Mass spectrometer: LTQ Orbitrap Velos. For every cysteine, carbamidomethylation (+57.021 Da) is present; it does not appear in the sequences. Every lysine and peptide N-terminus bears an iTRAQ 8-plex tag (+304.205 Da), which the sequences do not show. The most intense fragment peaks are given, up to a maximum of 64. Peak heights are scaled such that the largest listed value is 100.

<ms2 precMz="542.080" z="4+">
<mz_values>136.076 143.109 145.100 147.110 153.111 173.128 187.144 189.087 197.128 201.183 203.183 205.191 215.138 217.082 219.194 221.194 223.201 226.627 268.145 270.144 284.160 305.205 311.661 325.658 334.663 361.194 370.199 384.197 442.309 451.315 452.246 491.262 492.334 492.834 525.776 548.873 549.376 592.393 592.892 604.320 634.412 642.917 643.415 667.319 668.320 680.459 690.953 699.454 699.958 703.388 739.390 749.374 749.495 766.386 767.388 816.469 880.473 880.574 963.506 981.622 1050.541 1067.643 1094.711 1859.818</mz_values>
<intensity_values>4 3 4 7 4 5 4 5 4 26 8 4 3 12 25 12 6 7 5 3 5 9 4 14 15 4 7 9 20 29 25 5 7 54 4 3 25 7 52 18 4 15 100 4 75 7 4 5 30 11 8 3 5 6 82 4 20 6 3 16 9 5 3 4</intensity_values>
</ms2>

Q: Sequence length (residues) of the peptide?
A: 11 residues long.

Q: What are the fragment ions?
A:
451.315 → y1
442.309 → y2²⁺
492.834 → y3²⁺
549.376 → y4²⁺
592.892 → y5²⁺
643.415 → y6²⁺
699.958 → y7²⁺
749.495 → y8²⁺
452.246 → b1
668.320 → b3
767.388 → b4
880.473 → b5
634.412 → y6-H2O²⁺
690.953 → y7-H2O²⁺
604.320 → b3-CH4SO
703.388 → b4-CH4SO
749.374 → b4-H2O
816.469 → b5-CH4SO
963.506 → b6-H2O
1050.541 → b7-H2O
739.390 → a4
187.144 → internal IT-CO
189.087 → internal TS
197.128 → internal IT-H2O
215.138 → internal IT
217.082 → internal TD

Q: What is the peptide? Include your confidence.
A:
  M[Oxidation]TDVITSITKK [firm, 99%]

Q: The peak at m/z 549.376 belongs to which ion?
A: Ion: y4²⁺. m/z: 549.376. Corresponds to the last 4 residues (ITKK), charge 2+.

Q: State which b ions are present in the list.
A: b1, b3, b4 and b5.